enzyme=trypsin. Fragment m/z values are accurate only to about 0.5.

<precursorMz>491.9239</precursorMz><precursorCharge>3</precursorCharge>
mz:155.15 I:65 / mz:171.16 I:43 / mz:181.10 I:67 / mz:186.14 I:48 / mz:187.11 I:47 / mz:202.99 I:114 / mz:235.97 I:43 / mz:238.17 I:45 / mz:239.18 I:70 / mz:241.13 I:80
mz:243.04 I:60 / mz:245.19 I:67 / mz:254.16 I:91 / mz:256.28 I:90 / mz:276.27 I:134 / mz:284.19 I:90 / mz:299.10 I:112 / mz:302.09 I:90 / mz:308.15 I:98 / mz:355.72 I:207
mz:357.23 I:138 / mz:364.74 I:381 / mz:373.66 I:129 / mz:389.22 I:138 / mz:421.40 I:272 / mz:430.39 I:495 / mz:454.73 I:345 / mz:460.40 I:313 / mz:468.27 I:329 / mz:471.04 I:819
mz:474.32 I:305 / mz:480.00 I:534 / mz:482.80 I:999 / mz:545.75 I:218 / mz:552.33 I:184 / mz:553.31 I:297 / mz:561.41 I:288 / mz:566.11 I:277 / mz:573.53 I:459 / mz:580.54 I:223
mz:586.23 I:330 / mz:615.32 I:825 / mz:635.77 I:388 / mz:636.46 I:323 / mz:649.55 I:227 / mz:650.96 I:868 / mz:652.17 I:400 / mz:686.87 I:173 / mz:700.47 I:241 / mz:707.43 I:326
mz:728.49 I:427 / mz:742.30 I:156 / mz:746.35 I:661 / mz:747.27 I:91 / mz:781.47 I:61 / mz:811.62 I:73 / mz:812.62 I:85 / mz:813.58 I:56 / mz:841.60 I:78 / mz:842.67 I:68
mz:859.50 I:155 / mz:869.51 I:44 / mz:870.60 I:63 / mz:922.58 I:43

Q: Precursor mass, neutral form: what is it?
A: 1472.750 Da = 3 × (m/z − 1.00728).

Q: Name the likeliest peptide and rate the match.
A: FQLATGQLEETAR(+10)
Confidence: confident, 99%

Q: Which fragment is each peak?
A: 238.17 (y2-H2O), 239.18 (y2-NH3), 256.28 (y2), 276.27 (b2), 308.15 (y5(2+)), 357.23 (y3), 364.74 (y6(2+)), 373.66 (b7(2+)), 389.22 (b3), 421.40 (b8-H2O(2+)), 430.39 (b8(2+)), 460.40 (b4), 561.41 (b5), 615.32 (y5), 636.46 (b12-H2O(2+)), 728.49 (y6), 746.35 (b7), 747.27 (b7 isotope), 841.60 (b8-H2O), 859.50 (b8)

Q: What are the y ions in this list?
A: y2, y3, y5 and y6.